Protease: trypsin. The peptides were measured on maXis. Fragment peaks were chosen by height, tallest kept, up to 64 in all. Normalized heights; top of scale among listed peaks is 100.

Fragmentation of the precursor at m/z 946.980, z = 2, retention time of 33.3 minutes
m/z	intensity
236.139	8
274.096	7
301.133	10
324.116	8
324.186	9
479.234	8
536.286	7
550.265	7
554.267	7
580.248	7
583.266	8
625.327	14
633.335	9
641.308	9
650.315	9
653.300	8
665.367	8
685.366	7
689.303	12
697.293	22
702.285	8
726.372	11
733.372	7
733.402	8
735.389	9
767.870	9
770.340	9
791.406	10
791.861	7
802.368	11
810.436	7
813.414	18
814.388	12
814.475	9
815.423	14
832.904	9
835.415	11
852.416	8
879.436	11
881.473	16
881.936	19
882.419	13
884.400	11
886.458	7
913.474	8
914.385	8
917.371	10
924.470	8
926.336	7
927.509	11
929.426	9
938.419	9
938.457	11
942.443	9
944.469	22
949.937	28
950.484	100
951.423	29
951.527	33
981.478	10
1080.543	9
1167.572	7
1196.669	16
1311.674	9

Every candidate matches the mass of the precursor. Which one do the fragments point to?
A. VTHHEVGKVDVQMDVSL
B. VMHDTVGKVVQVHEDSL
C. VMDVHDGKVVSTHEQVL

The peptide is VMDVHDGKVVSTHEQVL (C). Matched b and y ions per candidate: 1 for A, 0 for B and 11 for C.

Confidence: 99%
What each peak is:
y5	625.327
b6	697.293
y6	726.372
b14++	767.870
y7	813.414
b8	882.419
precursor-NH3++	938.457
b9	981.478
b10	1080.543
b11	1167.572
y11	1196.669
y12	1311.674